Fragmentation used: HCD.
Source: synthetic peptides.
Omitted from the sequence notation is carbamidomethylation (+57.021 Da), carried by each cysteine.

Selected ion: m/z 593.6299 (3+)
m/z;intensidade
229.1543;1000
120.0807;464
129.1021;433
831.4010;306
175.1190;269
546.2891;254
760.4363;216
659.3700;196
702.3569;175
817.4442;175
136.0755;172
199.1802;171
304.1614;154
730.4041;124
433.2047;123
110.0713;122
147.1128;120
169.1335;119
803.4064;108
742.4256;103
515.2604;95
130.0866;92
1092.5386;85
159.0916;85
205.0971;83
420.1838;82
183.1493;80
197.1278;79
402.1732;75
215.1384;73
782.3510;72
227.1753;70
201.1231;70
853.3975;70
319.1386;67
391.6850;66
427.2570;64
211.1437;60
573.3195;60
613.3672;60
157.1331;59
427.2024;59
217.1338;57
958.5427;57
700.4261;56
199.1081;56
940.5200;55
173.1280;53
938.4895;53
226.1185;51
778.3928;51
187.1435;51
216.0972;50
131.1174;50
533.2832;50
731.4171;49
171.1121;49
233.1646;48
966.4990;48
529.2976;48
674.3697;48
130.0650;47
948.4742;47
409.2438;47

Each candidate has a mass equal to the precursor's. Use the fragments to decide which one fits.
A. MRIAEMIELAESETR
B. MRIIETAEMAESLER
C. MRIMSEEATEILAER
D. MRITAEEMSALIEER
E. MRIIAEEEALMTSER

Answer: D

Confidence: confident, 99%
Interpreted peaks: 175.1190 = y1 | 201.1231 = b3++ | 304.1614 = y2 | 427.2570 = int ALIE | 433.2047 = y3 | 546.2891 = y4 | 573.3195 = b5 | 659.3700 = y5 | 674.3697 = a6 | 702.3569 = b6 | 730.4041 = y6 | 803.4064 = a7 | 817.4442 = y7 | 831.4010 = b7 | 948.4742 = y8